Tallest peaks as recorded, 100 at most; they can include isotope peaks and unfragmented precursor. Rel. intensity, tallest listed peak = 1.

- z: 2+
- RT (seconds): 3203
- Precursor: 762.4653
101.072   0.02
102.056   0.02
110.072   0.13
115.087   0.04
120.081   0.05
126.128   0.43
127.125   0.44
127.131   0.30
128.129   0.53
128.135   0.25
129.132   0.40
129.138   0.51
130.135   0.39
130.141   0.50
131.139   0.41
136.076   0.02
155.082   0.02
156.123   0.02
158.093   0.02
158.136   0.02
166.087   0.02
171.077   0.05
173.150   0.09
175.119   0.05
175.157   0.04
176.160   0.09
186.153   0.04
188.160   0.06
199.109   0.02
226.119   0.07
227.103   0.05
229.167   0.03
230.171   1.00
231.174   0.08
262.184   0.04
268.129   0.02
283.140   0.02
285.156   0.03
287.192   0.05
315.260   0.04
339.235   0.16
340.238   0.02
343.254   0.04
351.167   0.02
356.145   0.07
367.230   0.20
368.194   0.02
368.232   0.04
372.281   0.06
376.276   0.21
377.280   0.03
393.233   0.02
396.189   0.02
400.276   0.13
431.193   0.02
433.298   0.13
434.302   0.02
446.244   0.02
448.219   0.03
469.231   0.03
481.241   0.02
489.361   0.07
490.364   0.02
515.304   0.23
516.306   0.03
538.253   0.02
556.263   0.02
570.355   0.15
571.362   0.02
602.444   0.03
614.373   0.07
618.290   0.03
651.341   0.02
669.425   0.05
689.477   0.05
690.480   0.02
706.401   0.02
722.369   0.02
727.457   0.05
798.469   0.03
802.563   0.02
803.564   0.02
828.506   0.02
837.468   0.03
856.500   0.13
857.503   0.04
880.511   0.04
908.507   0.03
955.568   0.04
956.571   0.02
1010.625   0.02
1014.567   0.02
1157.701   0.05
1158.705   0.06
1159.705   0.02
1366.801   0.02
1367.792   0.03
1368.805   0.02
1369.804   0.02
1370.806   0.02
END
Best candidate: [+229.1629]-HPEELSLLK[+229.1629]
How sure: secure, 99%
Formula: C64[13C]8H120N14[15N]2O19
Calculated mass: 1522.9125 Da
Precursor error: +2.3 ppm
Matched intensity: 70%
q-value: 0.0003
Protein: Fermitin family homolog 2 (Fermt2, Q8CIB5)
Location: 134-142
Species: Mus musculus
Neutral mass: 1522.916 Da
Order taken from the database: P2-E4
Assigned peaks: 376.276 y1, 489.361 y2, 602.444 y3, 689.477 y4, 802.563 y5, 1157.701 y8, 367.230 b1, 722.369 b4, 339.235 a1, 356.145 int(PEE), 469.231 int(PEEL), 556.263 int(PEELS), 102.056 Imm-E, 110.072 Imm-H, 230.171 intact tag, 126.128 tag reporter, 127.125 tag reporter, 127.131 tag reporter, 128.129 tag reporter, 128.135 tag reporter, 129.132 tag reporter, 129.138 tag reporter, 130.135 tag reporter, 130.141 tag reporter, 131.139 tag reporter, 231.174 intact tag iso1, 340.238 a1 iso1, 368.232 b1 iso1, 377.280 y1 iso1, 490.364 y2 iso1, 690.480 y4 iso1, 803.564 y5 iso1, 1158.705 y8 iso1, 1159.705 y8 iso2

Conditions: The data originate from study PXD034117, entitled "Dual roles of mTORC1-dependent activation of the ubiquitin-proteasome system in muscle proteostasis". Sample source (organism): Mus musculus. Experimental condition: material: skeletal muscle. Digestion protease: trypsin. These spectra were measured on Q Exactive HF.